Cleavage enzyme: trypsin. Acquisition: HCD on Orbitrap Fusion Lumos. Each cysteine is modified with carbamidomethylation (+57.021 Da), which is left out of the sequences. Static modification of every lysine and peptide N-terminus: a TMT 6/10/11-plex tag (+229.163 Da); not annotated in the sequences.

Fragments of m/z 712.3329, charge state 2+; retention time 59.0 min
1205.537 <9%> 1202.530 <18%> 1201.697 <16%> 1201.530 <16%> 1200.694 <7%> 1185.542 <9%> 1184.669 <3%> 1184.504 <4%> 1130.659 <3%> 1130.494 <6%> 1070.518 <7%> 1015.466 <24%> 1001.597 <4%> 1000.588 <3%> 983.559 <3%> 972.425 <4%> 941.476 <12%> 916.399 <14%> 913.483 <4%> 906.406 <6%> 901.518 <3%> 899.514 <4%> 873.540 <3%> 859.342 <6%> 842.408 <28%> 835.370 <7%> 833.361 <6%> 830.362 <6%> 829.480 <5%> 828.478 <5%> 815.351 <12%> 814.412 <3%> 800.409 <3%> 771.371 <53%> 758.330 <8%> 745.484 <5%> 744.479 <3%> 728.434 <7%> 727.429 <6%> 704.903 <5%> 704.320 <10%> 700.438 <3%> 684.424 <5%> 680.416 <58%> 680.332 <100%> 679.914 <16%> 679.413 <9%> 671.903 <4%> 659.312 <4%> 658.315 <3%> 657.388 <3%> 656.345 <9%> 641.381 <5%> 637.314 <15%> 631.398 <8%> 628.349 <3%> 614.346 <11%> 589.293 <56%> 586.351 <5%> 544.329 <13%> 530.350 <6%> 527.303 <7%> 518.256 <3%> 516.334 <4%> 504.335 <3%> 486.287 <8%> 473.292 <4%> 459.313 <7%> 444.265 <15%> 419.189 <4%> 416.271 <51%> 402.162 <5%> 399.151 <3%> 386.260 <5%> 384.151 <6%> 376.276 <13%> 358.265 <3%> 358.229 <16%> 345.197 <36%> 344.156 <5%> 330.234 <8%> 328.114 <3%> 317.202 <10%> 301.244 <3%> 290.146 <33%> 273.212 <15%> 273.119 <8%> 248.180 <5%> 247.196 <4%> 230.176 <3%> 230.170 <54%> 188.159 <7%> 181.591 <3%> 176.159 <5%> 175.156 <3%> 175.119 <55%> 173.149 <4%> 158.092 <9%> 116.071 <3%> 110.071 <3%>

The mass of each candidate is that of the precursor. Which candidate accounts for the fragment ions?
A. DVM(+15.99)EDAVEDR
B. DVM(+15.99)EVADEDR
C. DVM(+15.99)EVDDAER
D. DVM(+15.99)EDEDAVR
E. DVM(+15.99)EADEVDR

Choice A, DVM(+15.99)EDAVEDR.

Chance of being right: 99%
Labelled peaks:
680.332 parent-CH4SO²⁺
589.293 y5
175.119 y1
230.170 intact tag
771.371 b5-CH4SO
416.271 a2
345.197 b1
290.146 y2
842.408 b6-CH4SO
1015.466 y9-CH4SO
444.265 b2
916.399 y8-CH4SO
941.476 b7-CH4SO
815.351 y7-H2O
704.320 y6
317.202 a1
656.345 b4-CH4SO
158.092 y1-NH3
1185.542 b9-CH4SO
273.119 y2-NH3
1070.518 b8-CH4SO
527.303 b3-CH4SO
835.370 b5
833.361 y7
906.406 b6
402.162 y3-NH3
419.189 y3
518.256 y4
Probable co-eluting peptide: QQQLTAM(+15.99)K (2+, m/z 711.41): y1 376.276, b2 486.287, b3 614.346, b4 727.429, b5 828.478, b6 899.514